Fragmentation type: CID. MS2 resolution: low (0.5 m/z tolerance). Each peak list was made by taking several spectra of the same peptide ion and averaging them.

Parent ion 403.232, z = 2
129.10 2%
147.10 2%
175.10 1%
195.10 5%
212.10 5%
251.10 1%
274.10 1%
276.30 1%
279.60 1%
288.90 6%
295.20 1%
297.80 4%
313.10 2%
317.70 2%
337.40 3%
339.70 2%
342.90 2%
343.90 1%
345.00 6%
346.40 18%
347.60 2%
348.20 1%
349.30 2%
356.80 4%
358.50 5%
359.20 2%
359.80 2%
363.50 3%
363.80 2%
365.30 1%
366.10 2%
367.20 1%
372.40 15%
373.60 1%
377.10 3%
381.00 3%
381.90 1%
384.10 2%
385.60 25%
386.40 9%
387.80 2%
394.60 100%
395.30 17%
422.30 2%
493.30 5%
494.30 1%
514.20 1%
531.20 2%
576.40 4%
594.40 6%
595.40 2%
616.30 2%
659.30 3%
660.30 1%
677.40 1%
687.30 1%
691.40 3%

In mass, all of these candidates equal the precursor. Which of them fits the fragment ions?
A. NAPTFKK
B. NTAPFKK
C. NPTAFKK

Best fit: C
Looking at matched b and y ions, we get 7 for A, 8 for B and 12 for C.

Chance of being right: 99%
Interpreted peaks: 394.60 (precursor-18^2), 346.40 (y6^2), 594.40 (y5), 212.10 (b2), 493.30 (y4), 195.10 (b2-17), 297.80 (y5^2), 576.40 (y5-18), 659.30 (b6), 691.40 (y6), 384.10 (b4), 422.30 (y3), 147.10 (y1), 595.40 (y5 M+1), 494.30 (y4 M+1), 660.30 (b6 M+1)